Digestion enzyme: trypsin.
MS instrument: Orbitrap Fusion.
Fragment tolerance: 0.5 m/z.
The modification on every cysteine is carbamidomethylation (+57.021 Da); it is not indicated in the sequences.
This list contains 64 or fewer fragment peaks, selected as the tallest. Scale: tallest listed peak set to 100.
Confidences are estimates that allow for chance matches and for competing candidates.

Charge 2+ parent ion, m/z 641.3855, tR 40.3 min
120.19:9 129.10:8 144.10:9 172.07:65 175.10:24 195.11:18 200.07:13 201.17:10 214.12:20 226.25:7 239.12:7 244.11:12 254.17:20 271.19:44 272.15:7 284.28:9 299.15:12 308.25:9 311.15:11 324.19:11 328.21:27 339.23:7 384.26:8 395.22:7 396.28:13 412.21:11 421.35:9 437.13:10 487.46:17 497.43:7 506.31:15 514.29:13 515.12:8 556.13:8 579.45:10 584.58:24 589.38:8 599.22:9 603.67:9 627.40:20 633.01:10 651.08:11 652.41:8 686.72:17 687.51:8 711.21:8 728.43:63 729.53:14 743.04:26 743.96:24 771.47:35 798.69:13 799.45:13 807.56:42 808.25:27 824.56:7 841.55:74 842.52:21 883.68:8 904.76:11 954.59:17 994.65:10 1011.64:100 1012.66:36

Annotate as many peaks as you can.
- 129.10: y(1)-H2O
- 144.10: a(2)
- 172.07: b(2)
- 226.25: y(2)-H2O
- 244.11: y(2)
- 254.17: b(3)-NH3
- 271.19: b(3)
- 311.15: b(4)-NH3
- 328.21: b(4)
- 421.35: y(7)(2+)
- 506.31: y(9)(2+)
- 514.29: y(4)
- 556.13: y(10)(2+)
- 584.58: y(11)(2+)
- 627.40: y(5)
- 728.43: y(6)
- 729.53: y(6) 13C
- 824.56: y(7)-NH3
- 841.55: y(7)
- 842.52: y(7) 13C
- 954.59: y(8)
- 994.65: y(9)-NH3
- 1011.64: y(9)
- 1012.66: y(9) 13C

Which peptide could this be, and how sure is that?
NGVGILTLNRPK (prob. 99%)